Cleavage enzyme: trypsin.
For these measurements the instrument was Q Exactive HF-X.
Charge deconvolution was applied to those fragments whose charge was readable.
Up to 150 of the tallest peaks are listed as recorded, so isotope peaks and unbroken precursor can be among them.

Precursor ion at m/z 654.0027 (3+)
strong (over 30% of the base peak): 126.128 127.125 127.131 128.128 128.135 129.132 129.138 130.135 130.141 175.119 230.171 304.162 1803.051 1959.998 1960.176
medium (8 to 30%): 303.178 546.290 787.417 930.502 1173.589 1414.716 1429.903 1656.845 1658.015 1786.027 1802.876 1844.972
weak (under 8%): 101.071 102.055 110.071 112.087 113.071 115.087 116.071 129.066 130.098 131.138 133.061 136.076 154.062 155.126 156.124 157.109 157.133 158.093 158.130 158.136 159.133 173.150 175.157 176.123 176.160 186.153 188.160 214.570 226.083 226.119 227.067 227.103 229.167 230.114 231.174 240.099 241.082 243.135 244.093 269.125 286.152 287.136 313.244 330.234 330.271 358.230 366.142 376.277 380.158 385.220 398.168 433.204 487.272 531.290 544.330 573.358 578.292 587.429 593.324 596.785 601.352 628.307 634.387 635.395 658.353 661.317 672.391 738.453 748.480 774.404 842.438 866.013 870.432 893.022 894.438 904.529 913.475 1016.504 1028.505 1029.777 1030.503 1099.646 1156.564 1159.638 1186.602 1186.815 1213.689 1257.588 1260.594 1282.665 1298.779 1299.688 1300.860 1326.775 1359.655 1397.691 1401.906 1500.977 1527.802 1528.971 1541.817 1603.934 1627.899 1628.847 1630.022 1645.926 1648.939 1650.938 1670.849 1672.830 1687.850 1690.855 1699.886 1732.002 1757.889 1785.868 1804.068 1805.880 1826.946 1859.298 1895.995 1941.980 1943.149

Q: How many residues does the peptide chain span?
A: Number of residues: 14.

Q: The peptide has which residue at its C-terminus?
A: The residue is arginine (R).

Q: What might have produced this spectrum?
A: DQK(+229.16)ADQDRLDLEER
Conf.: very strong

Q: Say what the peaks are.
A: Imm-Q = 101.071, Imm-E = 102.055, Imm-R-NH3 = 112.087, reporter ion = 126.128, reporter ion = 127.125, reporter ion = 127.131, reporter ion = 128.128, reporter ion = 128.135, reporter ion = 129.132, reporter ion = 129.138, reporter ion = 130.135, reporter ion = 130.141, reporter ion = 131.138, y(1)-H2O = 157.109, y(1)-NH3 = 158.093, y(1) = 175.119, y(1) isotope = 176.123, b(2)-H2O = 226.083, b(2)-NH3 = 227.067, tag ion = 230.171, tag ion isotope = 231.174, b(2) = 244.093, y(2)-H2O = 286.152, y(2)-NH3 = 287.136, y(2) = 304.162, int(DRL) = 385.220, y(3) = 433.204, int(K(+229.16)AD) = 544.330, y(4) = 546.290, a(3) = 573.358, y(9)-H2O++ = 578.292, b(3) = 601.352, y(5) = 661.317, b(4) = 672.391, y(6) = 774.404, b(5) = 787.417, y(7)-NH3 = 913.475, y(7) = 930.502, y(8)-NH3 = 1028.505, b(7) = 1030.503, y(9)-NH3 = 1156.564, y(9) = 1173.589, b(8) = 1186.602, b(9)-NH3 = 1282.665, b(9) = 1299.688, y(11) = 1359.655, b(10)-NH3 = 1397.691, b(10) = 1414.716, b(11) = 1527.802, a(12) = 1628.847, b(12) = 1656.845, y(12)-NH3 = 1699.886, y(13)-H2O = 1826.946, y(13) = 1844.972, prec = 1959.998

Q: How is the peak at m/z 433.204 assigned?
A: At m/z 433.204: y(3), corresponding to the last 3 residues (EER), charge 1+.

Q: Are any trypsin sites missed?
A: 2 missed, following K3 and R8.